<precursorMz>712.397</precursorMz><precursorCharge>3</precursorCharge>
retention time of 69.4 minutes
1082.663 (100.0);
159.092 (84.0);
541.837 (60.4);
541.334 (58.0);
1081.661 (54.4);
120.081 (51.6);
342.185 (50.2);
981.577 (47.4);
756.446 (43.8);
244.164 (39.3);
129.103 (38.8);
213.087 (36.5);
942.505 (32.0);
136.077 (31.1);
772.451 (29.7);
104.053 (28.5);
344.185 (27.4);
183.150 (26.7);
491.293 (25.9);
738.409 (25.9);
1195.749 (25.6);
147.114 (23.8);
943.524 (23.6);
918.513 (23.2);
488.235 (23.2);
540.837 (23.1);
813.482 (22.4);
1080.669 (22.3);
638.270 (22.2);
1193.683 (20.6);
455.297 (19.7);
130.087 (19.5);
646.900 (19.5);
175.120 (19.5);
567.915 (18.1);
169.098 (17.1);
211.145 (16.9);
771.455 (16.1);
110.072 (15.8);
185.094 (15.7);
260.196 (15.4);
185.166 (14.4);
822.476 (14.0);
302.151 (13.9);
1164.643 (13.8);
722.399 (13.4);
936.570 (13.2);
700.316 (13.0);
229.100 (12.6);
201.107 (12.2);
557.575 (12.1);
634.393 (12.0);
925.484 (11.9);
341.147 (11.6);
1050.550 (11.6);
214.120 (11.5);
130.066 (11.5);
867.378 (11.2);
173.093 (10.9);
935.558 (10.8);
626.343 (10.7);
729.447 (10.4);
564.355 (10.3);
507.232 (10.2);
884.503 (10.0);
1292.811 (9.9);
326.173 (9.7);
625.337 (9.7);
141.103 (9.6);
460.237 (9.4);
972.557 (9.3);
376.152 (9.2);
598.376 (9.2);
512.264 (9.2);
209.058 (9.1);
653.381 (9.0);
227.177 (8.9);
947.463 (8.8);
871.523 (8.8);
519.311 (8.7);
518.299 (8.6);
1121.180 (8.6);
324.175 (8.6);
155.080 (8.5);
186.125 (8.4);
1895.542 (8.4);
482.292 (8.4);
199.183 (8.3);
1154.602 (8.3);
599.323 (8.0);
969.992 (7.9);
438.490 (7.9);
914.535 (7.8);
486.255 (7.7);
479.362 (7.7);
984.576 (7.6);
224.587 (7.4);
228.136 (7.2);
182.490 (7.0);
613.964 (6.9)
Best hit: KLNVPGFWPDPATLNQIPK
Probability: 90%
Theoretical neutral mass: 2134.1575 Da
Share of listed intensity explained: 26%
Backbone bonds with an ion: 8 of 18
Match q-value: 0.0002
Protein: Protein PET100, mitochondrial (PET100, P38958)
Protein positions: 42-60
Taxon: Saccharomyces cerevisiae
Measured neutral mass: 2134.169 Da
Peaks accounted for: 120.081 = imm F, 129.103 = y1-H2O, 130.087 = y1-NH3, 147.114 = y1, 159.092 = imm W, 244.164 = y2, 302.151 = internal-PGF, 455.297 = b4, 482.292 = y9-H2O^2+, 491.293 = y9^2+, 756.446 = b7, 813.482 = y7, 884.503 = y8, 925.484 = b8-NH3, 942.505 = b8, 981.577 = y9, 1154.602 = b10

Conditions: Organism of origin: Saccharomyces cerevisiae. Digestion was done with trypsin. Note that fragmentation was by HCD.